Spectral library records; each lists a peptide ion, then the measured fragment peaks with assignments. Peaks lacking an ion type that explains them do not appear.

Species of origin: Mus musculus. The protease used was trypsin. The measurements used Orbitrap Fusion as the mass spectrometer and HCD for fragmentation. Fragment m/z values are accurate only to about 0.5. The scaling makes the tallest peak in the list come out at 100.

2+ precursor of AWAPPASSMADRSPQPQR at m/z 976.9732
(868.55, 100.0) y7
(826.27, 78.9) b16^2+
(812.86, 75.0) y15^2+
(175.01, 44.5) y1
(258.00, 33.8) b2
(712.48, 25.8) y6
(230.27, 21.9) a2
(157.02, 20.4) y1-H2O
(383.24, 19.9) y3-NH3
(1037.64, 19.5) y9-NH3
(1085.65, 16.5) b11
(768.25, 16.2) b8
(400.33, 15.3) y3
(329.15, 12.0) b3
(636.85, 11.6) y11^2+
(303.12, 9.7) y2
(1328.68, 8.3) b13
(1510.71, 7.5) y14-NH3
(1607.85, 7.4) y15-NH3
(1553.84, 7.3) b15
(1413.76, 6.4) y13-NH3
(1511.70, 4.6) y14-NH3 isotope
(1624.79, 3.2) y15
Match probability: 0.99

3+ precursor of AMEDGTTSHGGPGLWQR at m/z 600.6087
(156.97, 100.0) y1-H2O
(175.07, 63.1) y1
(799.59, 48.9) y15^2+
(472.36, 31.5) y3-NH3
(790.54, 31.5) y15-H2O^2+
(677.43, 28.3) y13^2+
(870.52, 23.8) y8
(504.38, 17.5) y9^2+
(203.08, 17.1) b2
(813.46, 14.2) y7 or b16^2+
(303.22, 8.7) y2
(1007.51, 7.9) y9
(1008.53, 4.6) y9 isotope
(1195.75, 4.3) y11
(1196.55, 4.0) y11 isotope
(1141.68, 2.5) b12
(1296.68, 1.8) y12
Match probability: 0.99

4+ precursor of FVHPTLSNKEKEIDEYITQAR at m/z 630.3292
(475.32, 100.0) y4
(966.14, 53.8) b16^2+
(588.38, 43.7) y5
(384.29, 34.9) b3
(136.18, 34.8) Y immonium
(476.34, 27.0) y4 isotope
(884.64, 26.3) b15^2+
(712.51, 20.3) y18^3+
(626.08, 19.7) precursor-H2O^4+
(589.50, 19.6) y5 isotope
(374.29, 17.6) y3
(219.18, 13.4) a2
(547.16, 11.3) b14^3+
(294.73, 10.0) y5^2+
(820.12, 10.0) b14^2+
(238.22, 9.5) y4^2+
(175.17, 9.5) y1
(385.28, 9.5) b3 isotope
(246.29, 8.1) y2
(1022.76, 6.2) b17^2+
(366.23, 5.0) b3-H2O
(499.30, 4.8) y12^3+
(375.27, 4.7) y3 isotope
(357.27, 4.2) y3-NH3
(458.28, 3.9) y4-NH3
(1068.25, 3.6) y18^2+
(1108.56, 1.5) y9
(1237.64, 1.5) y10
(1238.52, 1.1) y10 isotope
(1153.59, 1.1) b10
Match probability: 0.99